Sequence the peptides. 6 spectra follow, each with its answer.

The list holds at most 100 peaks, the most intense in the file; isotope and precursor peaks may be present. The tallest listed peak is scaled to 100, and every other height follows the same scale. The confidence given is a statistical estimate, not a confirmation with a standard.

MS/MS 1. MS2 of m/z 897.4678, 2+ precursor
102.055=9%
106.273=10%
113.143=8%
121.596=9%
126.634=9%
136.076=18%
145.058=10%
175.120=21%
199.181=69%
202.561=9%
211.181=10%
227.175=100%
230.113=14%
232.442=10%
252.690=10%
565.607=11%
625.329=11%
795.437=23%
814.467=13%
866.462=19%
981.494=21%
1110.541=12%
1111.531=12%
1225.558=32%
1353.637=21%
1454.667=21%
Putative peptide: ILLTQDEDAGLSTVYR
Estimated confidence: 0.99
Modified residues: none; Formula: C78H128N20O28; Measured neutral mass: 1792.921 Da
What each peak is: Imm-E (102.055), Imm-Y (136.076), y(1) (175.120), a(2) (199.181), b(2) (227.175), int TQ (230.113), y(5) (625.329), y(7) (795.437), y(8) (866.462), y(9) (981.494), y(10) (1110.541), y(11) (1225.558), y(12) (1353.637), y(13) (1454.667)

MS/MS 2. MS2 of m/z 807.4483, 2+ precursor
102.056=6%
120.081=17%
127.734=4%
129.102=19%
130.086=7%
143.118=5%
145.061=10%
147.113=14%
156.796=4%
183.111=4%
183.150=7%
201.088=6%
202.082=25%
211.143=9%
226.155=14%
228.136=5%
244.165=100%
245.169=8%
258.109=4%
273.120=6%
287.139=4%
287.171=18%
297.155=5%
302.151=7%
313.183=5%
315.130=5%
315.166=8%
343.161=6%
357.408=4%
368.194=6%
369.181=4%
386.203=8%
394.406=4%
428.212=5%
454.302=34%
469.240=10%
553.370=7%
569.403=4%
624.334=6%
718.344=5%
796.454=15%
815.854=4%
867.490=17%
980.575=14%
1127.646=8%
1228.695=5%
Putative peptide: SGGLATFLAGGEVPIPK
Estimated confidence: 0.99
Modified residues: none; Formula: C74H120N18O22; Measured neutral mass: 1612.882 Da
What each peak is: Imm-E (102.056), Imm-F (120.081), y(1)-H2O (129.102), y(1)-NH3 (130.086), b(2) (145.061), y(1) (147.113), int PI-CO (183.150), b(3) (202.082), int PI (211.143), y(2)-H2O (226.155), int GGL (228.136), y(2) (244.165), y(2) M+1 (245.169), a(4) (287.171), b(4)-H2O (297.155), int AGGE (315.130), b(4) (315.166), int GGEV (343.161), b(5)-H2O (368.194), b(5) (386.203), y(4) (454.302), b(6)-H2O (469.240), y(5) (553.370), y(8) (796.454), y(9) (867.490), y(10) (980.575), y(11) (1127.646), y(12) (1228.695)

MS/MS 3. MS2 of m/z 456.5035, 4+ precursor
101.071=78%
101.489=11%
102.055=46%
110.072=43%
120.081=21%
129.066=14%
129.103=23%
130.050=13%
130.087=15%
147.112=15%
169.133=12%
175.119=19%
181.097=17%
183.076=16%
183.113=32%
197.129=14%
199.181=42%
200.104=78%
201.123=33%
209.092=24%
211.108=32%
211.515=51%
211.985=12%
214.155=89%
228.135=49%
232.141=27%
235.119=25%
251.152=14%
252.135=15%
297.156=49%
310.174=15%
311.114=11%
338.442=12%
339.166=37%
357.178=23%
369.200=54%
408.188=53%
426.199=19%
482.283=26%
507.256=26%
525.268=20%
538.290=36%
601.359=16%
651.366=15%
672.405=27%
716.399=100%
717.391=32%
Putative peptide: EPAQVLEVQLPHIHGR
Estimated confidence: 0.99
Modified residues: none; Formula: C81H131N25O23; Measured neutral mass: 1821.985 Da
What each peak is: Imm-Q (101.071), a(1) (102.055), Imm-H (110.072), y(1) (175.119), b(2)-H2O (209.092), y(2) (232.141), int PAQ (297.156), y(5)(2+) (310.174), int EVQ-H2O (339.166), int EVQ (357.178), y(3) (369.200), b(4)-H2O (408.188), b(4) (426.199), y(4) (482.283), b(5)-H2O (507.256), b(5) (525.268), y(6) (716.399)

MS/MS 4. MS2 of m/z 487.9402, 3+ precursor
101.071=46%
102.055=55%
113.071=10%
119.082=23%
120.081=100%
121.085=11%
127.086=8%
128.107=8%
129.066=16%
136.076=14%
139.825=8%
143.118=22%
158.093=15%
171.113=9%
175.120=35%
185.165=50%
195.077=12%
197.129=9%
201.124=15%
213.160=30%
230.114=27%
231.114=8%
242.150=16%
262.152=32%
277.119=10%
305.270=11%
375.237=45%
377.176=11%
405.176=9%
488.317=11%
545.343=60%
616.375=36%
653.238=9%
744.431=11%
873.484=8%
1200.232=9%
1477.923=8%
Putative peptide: VLTQFEQAGLLSR
Estimated confidence: 0.99
Modified residues: none; Formula: C65H108N18O20; Measured neutral mass: 1460.799 Da
What each peak is: Imm-Q (101.071), Imm-E (102.055), Imm-F (120.081), Imm-F M+1 (121.085), int AG (129.066), int GL-CO (143.118), y(1)-NH3 (158.093), int GL (171.113), y(1) (175.120), a(2) (185.165), int LS (201.124), b(2) (213.160), int TQ (230.114), int AGL (242.150), y(2) (262.152), int FE (277.119), y(3) (375.237), int QFE (405.176), y(5) (545.343), y(6) (616.375), y(7) (744.431), y(8) (873.484)

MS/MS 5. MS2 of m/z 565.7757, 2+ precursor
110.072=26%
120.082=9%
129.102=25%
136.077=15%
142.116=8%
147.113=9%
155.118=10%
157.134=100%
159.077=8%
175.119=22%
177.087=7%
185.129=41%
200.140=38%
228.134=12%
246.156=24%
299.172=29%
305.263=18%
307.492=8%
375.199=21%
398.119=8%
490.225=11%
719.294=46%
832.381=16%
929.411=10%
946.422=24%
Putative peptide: ALNINDDEAR
Estimated confidence: 0.99
Modified residues: none; Formula: C45H75N15O19; Measured neutral mass: 1129.537 Da
What each peak is: a(2) (157.134), y(1) (175.119), b(2) (185.129), int LN-CO (200.140), int LN (228.134), y(2) (246.156), b(3) (299.172), y(3) (375.199), y(4) (490.225), y(6) (719.294), y(7) (832.381), y(8) (946.422)

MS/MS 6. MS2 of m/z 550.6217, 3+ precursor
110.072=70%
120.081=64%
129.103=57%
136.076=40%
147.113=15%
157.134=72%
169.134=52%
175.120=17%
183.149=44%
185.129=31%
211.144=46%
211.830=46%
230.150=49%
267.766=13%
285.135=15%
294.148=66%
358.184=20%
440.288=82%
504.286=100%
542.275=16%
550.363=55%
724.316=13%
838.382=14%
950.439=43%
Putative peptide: IAGYHFFNPVPLM[Oxidation]K
Estimated confidence: 0.90
Modified residues: oxidation on M13; Formula: C80H116N18O18S; Measured neutral mass: 1648.843 Da
What each peak is: Imm-H (110.072), Imm-F (120.081), y(1)-H2O (129.103), Imm-Y (136.076), y(1) (147.113), a(2) (157.134), int PL-CO (183.149), b(2) (185.129), int PL (211.144), y(2)-CH4SO (230.150), int HF (285.135), y(2) (294.148), y(4)-CH4SO (440.288), y(4) (504.286), b(5) (542.275)

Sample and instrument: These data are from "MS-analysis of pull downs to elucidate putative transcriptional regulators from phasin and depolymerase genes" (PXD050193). Sampled organism(s): Cupriavidus necator H16. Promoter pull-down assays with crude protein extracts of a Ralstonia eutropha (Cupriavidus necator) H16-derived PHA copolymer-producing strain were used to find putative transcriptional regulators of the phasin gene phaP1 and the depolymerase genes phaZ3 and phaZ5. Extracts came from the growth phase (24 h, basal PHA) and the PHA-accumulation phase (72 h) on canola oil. The peptides result from digestion with trypsin. Instrument = Q Exactive HF. Fragments with a clear isotope pattern were recalculated as singly charged ions.